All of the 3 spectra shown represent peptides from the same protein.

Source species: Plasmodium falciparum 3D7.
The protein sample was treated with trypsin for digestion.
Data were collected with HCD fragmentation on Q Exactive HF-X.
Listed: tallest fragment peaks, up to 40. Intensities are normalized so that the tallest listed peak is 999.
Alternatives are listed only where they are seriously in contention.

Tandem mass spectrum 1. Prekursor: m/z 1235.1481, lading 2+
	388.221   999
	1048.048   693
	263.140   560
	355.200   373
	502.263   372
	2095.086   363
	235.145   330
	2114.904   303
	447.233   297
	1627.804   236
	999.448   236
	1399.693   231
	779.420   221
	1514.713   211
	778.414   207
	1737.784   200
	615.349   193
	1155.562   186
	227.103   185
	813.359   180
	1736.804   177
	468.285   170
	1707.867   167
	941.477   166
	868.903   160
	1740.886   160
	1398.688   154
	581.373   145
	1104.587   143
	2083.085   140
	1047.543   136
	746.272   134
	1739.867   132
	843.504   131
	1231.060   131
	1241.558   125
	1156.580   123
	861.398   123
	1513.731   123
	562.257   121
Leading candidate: YVIPEKLLDNETLYYLNPSGK, secure
Peak identities:
- 235.15: a(2)
- 263.14: b(2)
- 355.20: internal PEK
- 388.22: y(4)
- 468.29: internal IPEK
- 502.26: y(5)
- 615.35: y(6)
- 778.41: y(7)
- 843.50: b(7)
- 941.48: y(8)
- 1047.54: y(18)++
- 1398.69: y(12)
- 1399.69: y(12) M+1
- 1513.73: y(13)

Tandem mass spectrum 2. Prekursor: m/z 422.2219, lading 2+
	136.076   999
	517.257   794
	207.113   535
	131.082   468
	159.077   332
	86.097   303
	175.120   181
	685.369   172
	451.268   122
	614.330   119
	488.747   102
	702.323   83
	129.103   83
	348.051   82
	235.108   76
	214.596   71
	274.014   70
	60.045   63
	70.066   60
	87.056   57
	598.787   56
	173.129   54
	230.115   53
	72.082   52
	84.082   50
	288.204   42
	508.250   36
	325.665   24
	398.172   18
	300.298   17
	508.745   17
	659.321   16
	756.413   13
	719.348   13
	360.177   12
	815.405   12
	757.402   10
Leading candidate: SAAYYLR, probable; alternatively TGAYYLR, outside chance
Peak identities for the leading candidate:
- 60.05: a(1)
- 86.10: L/I immonium
- 131.08: a(2)
- 136.08: Y immonium
- 159.08: b(2)
- 175.12: y(1)
- 207.11: internal AY-CO
- 230.12: b(3)
- 235.11: internal AY
- 288.20: y(2)
- 398.17: internal AYY
- 451.27: y(3)
- 614.33: y(4)
- 685.37: y(5)
- 756.41: y(6)

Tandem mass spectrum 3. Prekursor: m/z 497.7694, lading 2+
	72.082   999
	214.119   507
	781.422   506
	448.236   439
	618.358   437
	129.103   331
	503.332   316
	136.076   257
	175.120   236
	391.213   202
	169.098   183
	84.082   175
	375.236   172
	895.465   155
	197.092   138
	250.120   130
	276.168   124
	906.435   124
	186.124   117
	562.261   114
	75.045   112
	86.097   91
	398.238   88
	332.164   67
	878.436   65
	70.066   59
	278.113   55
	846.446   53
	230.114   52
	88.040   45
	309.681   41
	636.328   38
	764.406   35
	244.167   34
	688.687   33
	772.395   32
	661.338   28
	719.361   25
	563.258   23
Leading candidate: VNYDKVTR, secure
Peak identities:
- 72.08: V immonium
- 84.08: K-NH3 immonium
- 88.04: D immonium
- 136.08: Y immonium
- 175.12: y(1)
- 186.12: a(2)
- 197.09: b(2)-NH3
- 214.12: b(2)
- 250.12: internal NY-CO
- 276.17: y(2)
- 278.11: internal NY
- 309.68: y(5)++
- 375.24: y(3)
- 391.21: y(6)++
- 448.24: y(7)++
- 503.33: y(4)
- 618.36: y(5)
- 781.42: y(6)
- 878.44: y(7)-NH3
- 895.47: y(7)

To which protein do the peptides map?
S-adenosylmethionine synthase (PF3D7_0922200, Q7K6A4).

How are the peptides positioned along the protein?
VNYDKVTR (70-77), YVIPEKLLDNETLYYLNPSGK (225-245), SAAYYLR (289-295).

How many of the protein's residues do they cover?
Coverage: 36 of 402 residues, 9%.